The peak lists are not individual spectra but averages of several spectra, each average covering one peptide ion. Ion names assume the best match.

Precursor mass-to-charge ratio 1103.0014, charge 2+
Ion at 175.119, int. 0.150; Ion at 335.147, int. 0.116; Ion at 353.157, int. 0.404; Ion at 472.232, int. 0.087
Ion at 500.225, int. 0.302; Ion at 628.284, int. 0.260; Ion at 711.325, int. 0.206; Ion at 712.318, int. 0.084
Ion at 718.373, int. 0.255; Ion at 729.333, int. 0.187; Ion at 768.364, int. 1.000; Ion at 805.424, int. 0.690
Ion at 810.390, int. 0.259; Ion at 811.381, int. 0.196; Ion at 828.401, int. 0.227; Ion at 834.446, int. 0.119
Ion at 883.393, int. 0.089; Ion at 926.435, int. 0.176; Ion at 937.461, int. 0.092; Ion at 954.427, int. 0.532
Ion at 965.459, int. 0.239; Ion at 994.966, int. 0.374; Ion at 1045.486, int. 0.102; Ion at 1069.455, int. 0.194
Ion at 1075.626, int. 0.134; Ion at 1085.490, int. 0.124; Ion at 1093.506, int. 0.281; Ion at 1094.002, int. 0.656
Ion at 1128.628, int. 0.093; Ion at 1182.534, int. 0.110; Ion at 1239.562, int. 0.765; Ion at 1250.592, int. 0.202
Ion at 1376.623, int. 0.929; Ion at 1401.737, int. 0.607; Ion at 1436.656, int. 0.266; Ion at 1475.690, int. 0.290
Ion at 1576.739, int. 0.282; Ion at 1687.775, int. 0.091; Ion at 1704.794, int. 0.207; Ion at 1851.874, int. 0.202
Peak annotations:
175.119: y1 +R
768.364: y7
883.393: y8 +D
954.427: y9 +A
1069.455: y10 +D
1182.534: y11 +L
1239.562: y12 +G
1376.623: y13 +H
1475.690: y14 +V
1576.739: y15 +T
1704.794: y16 +Q
1851.874: y17 +F
926.435: y17^2
994.966: y18^2 +H
1045.486: y19^2 +T
1687.775: y16-NH3
811.381: b7-H2O
1094.002: parent-H2O^2
First choice: N[Deamidated]THFQTVHGLDADGQYSSAR (0.99)
Formula: C93H137N29O34 | Explained intensity: 55% | Cleavages seen: 14 of 19 | Protein: D-alanyl-D-alanine carboxypeptidase DacA (dacA, P0AEB2) | Organism: Escherichia coli

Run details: Biological source: Escherichia coli. The technique used to fragment the peptides was HCD.